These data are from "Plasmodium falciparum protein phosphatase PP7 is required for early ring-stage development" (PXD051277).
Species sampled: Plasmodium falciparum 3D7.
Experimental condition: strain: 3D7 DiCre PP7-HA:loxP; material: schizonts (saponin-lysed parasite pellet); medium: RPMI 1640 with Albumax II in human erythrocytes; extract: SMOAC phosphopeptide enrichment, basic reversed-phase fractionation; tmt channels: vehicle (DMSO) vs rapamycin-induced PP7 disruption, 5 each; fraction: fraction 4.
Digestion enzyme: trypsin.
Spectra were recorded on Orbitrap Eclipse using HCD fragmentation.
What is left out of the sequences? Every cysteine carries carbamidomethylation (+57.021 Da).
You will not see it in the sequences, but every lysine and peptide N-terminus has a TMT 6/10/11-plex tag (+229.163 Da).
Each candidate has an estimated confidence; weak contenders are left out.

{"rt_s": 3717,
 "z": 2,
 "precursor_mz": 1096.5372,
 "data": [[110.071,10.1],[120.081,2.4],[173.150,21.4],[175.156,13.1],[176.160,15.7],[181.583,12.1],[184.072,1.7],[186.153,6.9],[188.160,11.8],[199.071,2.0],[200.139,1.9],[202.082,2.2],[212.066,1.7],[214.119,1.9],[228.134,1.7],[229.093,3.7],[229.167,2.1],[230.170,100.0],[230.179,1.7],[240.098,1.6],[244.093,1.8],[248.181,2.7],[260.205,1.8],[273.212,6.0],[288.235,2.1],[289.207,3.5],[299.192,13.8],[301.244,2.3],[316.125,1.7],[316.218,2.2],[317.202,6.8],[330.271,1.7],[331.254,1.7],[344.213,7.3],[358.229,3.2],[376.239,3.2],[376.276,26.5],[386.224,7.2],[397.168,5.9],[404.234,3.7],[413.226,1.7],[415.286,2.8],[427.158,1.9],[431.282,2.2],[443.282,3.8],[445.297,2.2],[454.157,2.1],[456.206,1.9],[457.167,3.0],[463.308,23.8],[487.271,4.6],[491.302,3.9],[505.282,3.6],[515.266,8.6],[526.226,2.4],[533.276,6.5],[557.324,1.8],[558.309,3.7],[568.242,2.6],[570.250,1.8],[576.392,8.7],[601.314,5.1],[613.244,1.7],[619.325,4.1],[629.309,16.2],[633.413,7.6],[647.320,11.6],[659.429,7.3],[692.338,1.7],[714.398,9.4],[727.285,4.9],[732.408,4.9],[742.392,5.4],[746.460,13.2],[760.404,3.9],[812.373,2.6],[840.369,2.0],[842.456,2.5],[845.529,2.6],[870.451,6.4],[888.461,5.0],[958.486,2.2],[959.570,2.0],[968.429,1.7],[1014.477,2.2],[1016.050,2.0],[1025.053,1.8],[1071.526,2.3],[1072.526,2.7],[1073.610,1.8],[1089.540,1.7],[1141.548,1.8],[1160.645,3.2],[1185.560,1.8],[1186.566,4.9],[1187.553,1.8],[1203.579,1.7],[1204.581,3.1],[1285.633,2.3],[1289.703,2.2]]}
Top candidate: S[Phospho]SENIQSNNVSM[Oxidation]ISK (confidence 0.60) / SSENIQSNNVS[Phospho]M[Oxidation]ISK (confidence 0.25) / SS[Phospho]ENIQSNNVSM[Oxidation]ISK (confidence 0.10)
Protein: Nucleoside transporter 4 (PF3D7_0103200, Q8I2A8) | Neutral mass: 2191.060 Da
Annotated peaks under the best match: [(230.170, "tag ion"), (316.125, "int(SNN)"), (376.276, "y1"), (386.224, "b2-H3PO4"), (397.168, "b1"), (445.297, "y2-H2O"), (456.206, "a2"), (463.308, "y2"), (515.266, "b3-H3PO4"), (576.392, "y3"), (613.244, "b3"), (629.309, "b4-H3PO4"), (659.429, "y4-CH4SO"), (727.285, "b4"), (742.392, "b5-H3PO4"), (746.460, "y5-CH4SO"), (812.373, "a5"), (840.369, "b5"), (845.529, "y6-CH4SO"), (870.451, "b6-H3PO4"), (959.570, "y7-CH4SO"), (968.429, "b6"), (1071.526, "b8-H3PO4"), (1072.526, "b8-H3PO4 iso1"), (1073.610, "y8-CH4SO"), (1160.645, "y9-CH4SO"), (1185.560, "b9-H3PO4")]